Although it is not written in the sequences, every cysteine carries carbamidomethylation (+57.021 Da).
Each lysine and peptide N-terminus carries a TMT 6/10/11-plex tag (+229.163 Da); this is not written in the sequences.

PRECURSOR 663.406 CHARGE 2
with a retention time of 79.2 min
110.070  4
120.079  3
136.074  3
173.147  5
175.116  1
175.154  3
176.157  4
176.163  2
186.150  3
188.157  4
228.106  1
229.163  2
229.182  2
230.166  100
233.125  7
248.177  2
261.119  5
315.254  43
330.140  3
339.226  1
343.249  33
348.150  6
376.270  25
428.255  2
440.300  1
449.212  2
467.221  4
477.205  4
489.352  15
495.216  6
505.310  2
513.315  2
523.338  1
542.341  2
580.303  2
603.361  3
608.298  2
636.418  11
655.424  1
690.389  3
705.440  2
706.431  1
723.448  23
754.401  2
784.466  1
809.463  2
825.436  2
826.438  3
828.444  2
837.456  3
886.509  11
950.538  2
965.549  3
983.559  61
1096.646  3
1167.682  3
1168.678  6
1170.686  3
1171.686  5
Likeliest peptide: IPYSFIK (confidence 0.99)
Modifications: only the fixed ones | Chemical formula: C60[13C]8H106N10[15N]2O14 | Calculated mass: 1324.8161 Da | Matched intensity: 81% | Bonds covered: 6 of 6 | Protein match: Palmitoyl-protein thioesterase ABHD10, mitochondrial (Abhd10, Q6PE15) | Taxon: Mus musculus | Observed mass: 1324.797 Da
Peak assignments: {"120.08": "immonium F", "136.07": "immonium Y", "230.17": "whole tag", "233.13": "internal PY-CO", "261.12": "internal PY", "315.25": "a1", "330.14": "internal PYS-H2O", "343.25": "b1", "348.15": "internal PYS", "376.27": "y1", "440.30": "b2", "489.35": "y2", "495.22": "internal PYSF", "603.36": "b3", "608.30": "internal PYSFI", "636.42": "y3", "690.39": "b4", "705.44": "y4-H2O", "723.45": "y4", "809.46": "a5", "837.46": "b5", "886.51": "y5", "950.54": "b6", "965.55": "y6-H2O", "983.56": "y6"}

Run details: The sample is from Mus musculus. Proteolytic enzyme: trypsin. How were the spectra acquired? On Orbitrap Exploris 240, using HCD.